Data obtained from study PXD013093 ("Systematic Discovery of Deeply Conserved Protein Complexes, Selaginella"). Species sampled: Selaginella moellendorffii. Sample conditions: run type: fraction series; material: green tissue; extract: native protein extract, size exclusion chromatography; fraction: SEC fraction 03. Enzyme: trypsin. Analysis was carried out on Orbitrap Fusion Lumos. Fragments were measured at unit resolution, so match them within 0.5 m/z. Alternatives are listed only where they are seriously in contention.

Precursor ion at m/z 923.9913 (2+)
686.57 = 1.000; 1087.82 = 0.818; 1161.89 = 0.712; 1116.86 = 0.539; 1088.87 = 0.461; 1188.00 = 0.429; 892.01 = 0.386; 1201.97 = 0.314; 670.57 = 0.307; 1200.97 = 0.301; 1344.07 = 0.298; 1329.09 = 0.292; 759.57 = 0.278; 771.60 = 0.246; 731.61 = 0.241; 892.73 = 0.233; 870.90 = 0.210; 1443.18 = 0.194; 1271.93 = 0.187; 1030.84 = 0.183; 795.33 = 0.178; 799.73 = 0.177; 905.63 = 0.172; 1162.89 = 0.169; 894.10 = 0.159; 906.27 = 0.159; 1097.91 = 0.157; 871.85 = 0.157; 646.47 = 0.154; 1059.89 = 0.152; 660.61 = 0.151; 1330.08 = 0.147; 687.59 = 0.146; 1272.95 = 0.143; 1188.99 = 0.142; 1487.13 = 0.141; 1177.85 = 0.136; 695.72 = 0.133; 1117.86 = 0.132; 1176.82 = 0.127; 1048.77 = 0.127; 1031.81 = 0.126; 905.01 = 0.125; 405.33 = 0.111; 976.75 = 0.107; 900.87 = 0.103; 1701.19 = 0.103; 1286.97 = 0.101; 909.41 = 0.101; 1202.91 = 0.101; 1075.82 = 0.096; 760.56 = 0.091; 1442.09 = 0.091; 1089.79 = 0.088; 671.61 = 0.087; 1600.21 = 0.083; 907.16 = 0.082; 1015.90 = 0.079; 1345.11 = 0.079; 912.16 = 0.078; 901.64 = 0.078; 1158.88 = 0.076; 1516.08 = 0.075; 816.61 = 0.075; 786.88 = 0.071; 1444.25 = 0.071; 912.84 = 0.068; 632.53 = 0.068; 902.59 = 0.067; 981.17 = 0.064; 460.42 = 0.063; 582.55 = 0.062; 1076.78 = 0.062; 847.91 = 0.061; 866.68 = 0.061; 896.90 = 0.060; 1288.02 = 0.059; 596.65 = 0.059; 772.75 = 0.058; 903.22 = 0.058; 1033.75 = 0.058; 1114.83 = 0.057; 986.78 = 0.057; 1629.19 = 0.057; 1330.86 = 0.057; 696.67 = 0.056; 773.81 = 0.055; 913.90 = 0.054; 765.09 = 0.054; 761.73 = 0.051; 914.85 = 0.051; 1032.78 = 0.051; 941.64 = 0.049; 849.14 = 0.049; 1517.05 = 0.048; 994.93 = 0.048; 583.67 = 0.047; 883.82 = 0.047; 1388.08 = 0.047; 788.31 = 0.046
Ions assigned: 686.57: y6; 1161.89: b11; 1116.86: y10; 1188.00: y11; 1344.07: y13; 731.61: b7; 1443.18: y14; 1030.84: b10-H2O; 799.73: y7; 1162.89: b11 isotope; 1059.89: y9; 660.61: b6; 687.59: y6 isotope; 1188.99: y11 isotope; 1487.13: b14; 1117.86: y10 isotope; 1048.77: b10; 1031.81: b10-H2O isotope; 405.33: b3; 1701.19: b16; 1286.97: y12; 1600.21: b15; 1345.11: y13 isotope; 1444.25: y14 isotope; 912.84: y8; 632.53: a6; 460.42: y4; 1288.02: y12 isotope; 1388.08: b13
ID: WAM(+15.99)VGVAGM(+15.99)LIPEVLTK
Probability: 0.99
Other possibilities: none close
Mods: oxidation on M3 and oxidation on M9 | Calculated monoisotopic mass: 1845.9733 Da | Intensity explained: 39% | Bond coverage: 13 of 16 | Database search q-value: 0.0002 | Order not shown by the fragments: W1-M3, P12-E13